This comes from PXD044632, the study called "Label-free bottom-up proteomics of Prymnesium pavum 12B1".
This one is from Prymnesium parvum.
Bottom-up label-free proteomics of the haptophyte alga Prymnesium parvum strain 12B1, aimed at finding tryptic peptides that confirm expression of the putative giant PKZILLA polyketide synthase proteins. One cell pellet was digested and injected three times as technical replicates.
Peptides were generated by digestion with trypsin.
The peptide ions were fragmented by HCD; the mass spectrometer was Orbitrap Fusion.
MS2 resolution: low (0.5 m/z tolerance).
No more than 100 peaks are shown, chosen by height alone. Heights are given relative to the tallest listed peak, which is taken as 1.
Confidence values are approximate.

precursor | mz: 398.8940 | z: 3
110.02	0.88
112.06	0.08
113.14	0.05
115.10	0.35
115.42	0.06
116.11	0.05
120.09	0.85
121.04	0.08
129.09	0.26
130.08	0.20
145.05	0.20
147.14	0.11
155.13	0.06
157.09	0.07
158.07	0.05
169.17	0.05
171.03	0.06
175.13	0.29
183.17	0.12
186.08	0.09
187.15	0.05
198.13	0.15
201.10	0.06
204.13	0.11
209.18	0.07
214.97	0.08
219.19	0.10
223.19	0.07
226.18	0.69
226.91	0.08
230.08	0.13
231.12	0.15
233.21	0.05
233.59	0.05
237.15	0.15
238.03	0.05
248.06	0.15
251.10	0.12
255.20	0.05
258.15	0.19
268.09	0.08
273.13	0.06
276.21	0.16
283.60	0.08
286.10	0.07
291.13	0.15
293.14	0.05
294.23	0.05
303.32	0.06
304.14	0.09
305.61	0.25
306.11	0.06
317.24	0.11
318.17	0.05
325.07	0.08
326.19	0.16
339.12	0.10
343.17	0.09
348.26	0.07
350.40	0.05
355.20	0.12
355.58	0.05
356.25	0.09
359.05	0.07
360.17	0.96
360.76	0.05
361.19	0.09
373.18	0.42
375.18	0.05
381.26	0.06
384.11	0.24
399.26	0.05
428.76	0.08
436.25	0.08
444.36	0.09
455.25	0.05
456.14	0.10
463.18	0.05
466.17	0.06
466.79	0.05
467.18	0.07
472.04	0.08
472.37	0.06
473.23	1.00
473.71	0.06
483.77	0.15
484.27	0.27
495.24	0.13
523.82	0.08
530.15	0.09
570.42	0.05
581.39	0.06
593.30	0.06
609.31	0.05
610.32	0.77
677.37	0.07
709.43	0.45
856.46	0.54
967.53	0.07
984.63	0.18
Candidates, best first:
1) LPQFVHLGQR	firm
Mods: none; Monoisotopic mass: 1193.6669 Da; Intensity explained: 46%; Cleavages seen: 7 of 9; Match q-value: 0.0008; Taxon: Prymnesium parvum; Neutral mass: 1193.660 Da; Order not shown by the fragments: L1-P2, G8-Q9
Peak assignments: 175.13 [y(1)] | 360.17 [y(3)] | 473.23 [y(4)] | 610.32 [y(5)] | 305.61 [y(5)²⁺] | 709.43 [y(6)] | 355.20 [y(6)²⁺] | 856.46 [y(7)] | 428.76 [y(7)²⁺] | 984.63 [y(8)] | 339.12 [b(3)] | 293.14 [b(5)²⁺] | 157.09 [y(1)-H2O] | 343.17 [y(3)-NH3] | 455.25 [y(4)-H2O] | 593.30 [y(5)-NH3] | 967.53 [y(8)-NH3] | 183.17 [a(2)] | 237.15 [y(4)²⁺ or y(6)³⁺] | 110.02 [immonium H] | 120.09 [immonium F]